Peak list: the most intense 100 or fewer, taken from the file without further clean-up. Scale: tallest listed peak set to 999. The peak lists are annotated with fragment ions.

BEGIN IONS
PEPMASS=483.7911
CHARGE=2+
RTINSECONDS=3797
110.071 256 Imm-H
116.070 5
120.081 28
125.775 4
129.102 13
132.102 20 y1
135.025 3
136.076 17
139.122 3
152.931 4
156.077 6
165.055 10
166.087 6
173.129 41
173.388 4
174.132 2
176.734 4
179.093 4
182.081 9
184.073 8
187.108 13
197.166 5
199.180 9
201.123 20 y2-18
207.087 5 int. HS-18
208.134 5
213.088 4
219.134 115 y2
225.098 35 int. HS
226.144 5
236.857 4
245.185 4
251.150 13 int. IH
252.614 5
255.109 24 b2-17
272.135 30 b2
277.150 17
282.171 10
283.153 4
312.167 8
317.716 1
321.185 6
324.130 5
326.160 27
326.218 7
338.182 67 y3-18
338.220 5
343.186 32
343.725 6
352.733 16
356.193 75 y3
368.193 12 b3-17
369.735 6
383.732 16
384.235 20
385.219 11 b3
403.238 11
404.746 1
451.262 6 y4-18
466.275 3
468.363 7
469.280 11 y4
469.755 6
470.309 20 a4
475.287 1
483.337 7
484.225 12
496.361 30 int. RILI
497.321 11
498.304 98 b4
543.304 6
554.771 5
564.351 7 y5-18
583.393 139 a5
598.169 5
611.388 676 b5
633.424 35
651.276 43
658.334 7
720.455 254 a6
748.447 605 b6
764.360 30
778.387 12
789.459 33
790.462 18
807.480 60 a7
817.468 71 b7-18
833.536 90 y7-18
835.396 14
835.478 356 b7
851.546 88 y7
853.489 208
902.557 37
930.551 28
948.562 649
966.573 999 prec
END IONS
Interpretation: DRILIHSL (99%)
Mods: none
Chemical formula: C43H75N13O12
Calculated monoisotopic mass: 965.5658 Da
Mass error: +1.9 ppm
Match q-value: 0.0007
Protein match: Coiled-coil domain-containing protein 22 (CCDC22, O60826)
Residues the ladder does not order: none

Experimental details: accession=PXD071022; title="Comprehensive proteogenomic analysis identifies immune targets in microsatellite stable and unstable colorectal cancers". The specimen is from Homo sapiens. Experimental condition: material: primary tumor tissue (colon); clinical group: colorectal adenocarcinoma; extract: HLA class I peptides (W6/32 immunoprecipitation). Digestion: none; peptides measured without protease treatment. The mass spectrometer was Orbitrap Ascend.